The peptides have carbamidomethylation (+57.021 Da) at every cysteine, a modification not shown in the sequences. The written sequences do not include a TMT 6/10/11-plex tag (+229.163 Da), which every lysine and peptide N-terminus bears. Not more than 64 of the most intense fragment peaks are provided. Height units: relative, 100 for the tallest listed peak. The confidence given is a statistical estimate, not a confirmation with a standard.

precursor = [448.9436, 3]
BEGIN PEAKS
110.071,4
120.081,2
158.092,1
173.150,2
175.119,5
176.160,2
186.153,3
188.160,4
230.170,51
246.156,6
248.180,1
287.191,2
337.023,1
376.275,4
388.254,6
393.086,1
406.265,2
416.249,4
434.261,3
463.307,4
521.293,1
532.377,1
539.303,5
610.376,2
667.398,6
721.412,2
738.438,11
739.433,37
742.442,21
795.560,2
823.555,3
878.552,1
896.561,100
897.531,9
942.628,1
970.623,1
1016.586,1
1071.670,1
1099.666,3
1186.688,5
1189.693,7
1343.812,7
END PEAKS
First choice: VKHFEAR
Confidence in the match: 0.90
Bonds covered: 5 of 6; Source protein: Delta(24)-sterol reductase (DHCR24, Q15392); Residues: 445-451; Organism: Homo sapiens; Neutral mass: 1343.809 Da; Residues the ladder does not order: K2-H3
Interpreted peaks: 175.119 [y1], 246.156 [y2], 1016.586 [y6], 823.555 [b3], 970.623 [b4], 1099.666 [b5], 158.092 [y1-NH3], 795.560 [a3], 942.628 [a4], 1071.670 [a5], 110.071 [imm. H], 120.081 [imm. F], 230.170 [cleaved tag]

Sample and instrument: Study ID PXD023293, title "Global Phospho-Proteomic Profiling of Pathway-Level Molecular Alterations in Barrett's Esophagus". Sample species: Homo sapiens. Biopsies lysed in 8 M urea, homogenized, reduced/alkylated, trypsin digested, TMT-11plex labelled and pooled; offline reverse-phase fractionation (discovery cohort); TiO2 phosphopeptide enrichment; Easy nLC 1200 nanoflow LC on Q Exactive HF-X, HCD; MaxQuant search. Experimental condition: material: esophageal biopsy; multiplexed: Barrett's esophagus, paired adjacent normal and non-Barrett's control biopsies. The proteins had been digested by trypsin. Note that the instrument was Q Exactive HF-X. Where isotope peaks gave a fragment's charge, it was converted to its singly charged m/z.